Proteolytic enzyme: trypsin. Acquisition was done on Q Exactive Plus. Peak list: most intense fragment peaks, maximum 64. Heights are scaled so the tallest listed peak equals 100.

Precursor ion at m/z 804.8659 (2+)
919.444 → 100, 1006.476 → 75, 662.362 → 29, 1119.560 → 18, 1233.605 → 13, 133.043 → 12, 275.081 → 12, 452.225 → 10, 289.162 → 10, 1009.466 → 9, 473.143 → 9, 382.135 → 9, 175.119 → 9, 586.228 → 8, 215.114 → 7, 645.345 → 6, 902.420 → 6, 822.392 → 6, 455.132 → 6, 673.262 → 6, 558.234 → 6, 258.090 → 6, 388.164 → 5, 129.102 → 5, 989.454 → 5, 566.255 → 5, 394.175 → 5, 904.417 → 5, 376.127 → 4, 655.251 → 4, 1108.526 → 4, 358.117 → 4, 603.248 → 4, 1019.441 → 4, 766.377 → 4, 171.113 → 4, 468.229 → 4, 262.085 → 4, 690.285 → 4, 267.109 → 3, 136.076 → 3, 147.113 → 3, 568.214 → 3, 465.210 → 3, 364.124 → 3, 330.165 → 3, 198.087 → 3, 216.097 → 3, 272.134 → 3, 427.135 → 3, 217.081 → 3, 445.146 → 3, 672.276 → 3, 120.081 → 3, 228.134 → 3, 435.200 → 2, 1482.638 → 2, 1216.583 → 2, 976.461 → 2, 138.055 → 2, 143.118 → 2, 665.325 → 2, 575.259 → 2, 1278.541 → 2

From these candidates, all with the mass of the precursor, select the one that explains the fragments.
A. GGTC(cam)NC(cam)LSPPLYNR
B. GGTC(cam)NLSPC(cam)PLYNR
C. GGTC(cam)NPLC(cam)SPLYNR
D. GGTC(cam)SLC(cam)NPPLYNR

GGTC(cam)NLSPC(cam)PLYNR, candidate B.

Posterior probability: 0.99
Marked peaks: 133.043 -> imm(C(cam)), 136.076 -> imm(Y), 175.119 -> y1, 198.087 -> b3-H2O, 216.097 -> b3, 228.134 -> int. NL, 258.090 -> int. PC(cam), 262.085 -> int. TC(cam), 272.134 -> y2-NH3, 275.081 -> int. C(cam)N, 289.162 -> y2, 358.117 -> b4-H2O, 376.127 -> b4, 388.164 -> int. C(cam)NL, 435.200 -> y3-NH3, 452.225 -> y3, 468.229 -> int. PC(cam)PL, 473.143 -> b5-NH3, 586.228 -> b6-NH3, 662.362 -> y5, 672.276 -> b7-H2O, 673.262 -> b7-NH3, 690.285 -> b7, 822.392 -> y6, 902.420 -> y7-NH3, 919.444 -> y7, 989.454 -> y8-NH3, 1006.476 -> y8, 1119.560 -> y9, 1216.583 -> y10-NH3, 1233.605 -> y10
Likely co-fragmented peptide: VASELVNETVTAC(cam)SK (2+, m/z 804.40): 147.113 -> y1, 171.113 -> b2, 394.175 -> y3, 465.210 -> y4, 566.255 -> y5, 665.325 -> y6, 766.377 -> y7, 1009.466 -> y9, 1108.526 -> y10